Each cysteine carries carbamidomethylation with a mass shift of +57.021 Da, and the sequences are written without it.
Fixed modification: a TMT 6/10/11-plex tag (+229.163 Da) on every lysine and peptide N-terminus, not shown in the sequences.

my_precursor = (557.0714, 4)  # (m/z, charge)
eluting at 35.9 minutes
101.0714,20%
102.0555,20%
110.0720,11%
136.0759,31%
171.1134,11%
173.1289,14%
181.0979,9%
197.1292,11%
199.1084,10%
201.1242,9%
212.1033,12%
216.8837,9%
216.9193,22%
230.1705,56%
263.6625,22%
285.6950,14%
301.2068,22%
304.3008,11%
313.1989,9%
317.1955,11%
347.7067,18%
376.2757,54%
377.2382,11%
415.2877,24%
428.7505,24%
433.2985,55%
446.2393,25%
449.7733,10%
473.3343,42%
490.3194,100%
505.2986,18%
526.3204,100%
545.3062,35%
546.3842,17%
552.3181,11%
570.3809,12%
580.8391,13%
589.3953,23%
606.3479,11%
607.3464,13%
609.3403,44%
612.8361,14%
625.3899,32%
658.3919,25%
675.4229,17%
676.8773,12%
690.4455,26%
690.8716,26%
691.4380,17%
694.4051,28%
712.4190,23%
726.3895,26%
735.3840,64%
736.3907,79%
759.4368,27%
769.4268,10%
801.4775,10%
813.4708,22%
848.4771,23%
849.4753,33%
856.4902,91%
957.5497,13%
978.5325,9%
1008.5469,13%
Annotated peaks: y1 +K 376.2757, y2 +G 433.2985, y3 +L 546.3842, y4 +E 675.4229, b5^2 552.3181, b6^2 +N 609.3403, b7^2 +Y 690.8716, b8^2 +A 726.3895, y2-H2O 415.2877, y4-NH3 658.3919, E immonium 102.0555, Y immonium 136.0759, tag ion 230.1705
Possible identities:
* KLENCNYAVELGK - 55%
* KIENCNYAVELGK - 45%
These differ only by I and L, which have the same mass.
Precursor neutral mass: 2224.256 Da
Apparently also in the isolation window: APQVSTPTLVEAAR/3 at m/z 556.99, with y3 317.1955, y4 446.2393, b3 526.3204, y5 545.3062, b4 625.3899, b5 712.4190, y7 759.4368, b6 813.4708, y8 856.4902

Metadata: The sample was obtained from Rattus norvegicus. Recorded for this sample: material: adenohypophysis; multiplexed conditions: negative control and GnRH (gonadorelin) treated. The proteins were cleaved with trypsin. Peptides were fragmented with HCD and the spectra were recorded on Q Exactive HF.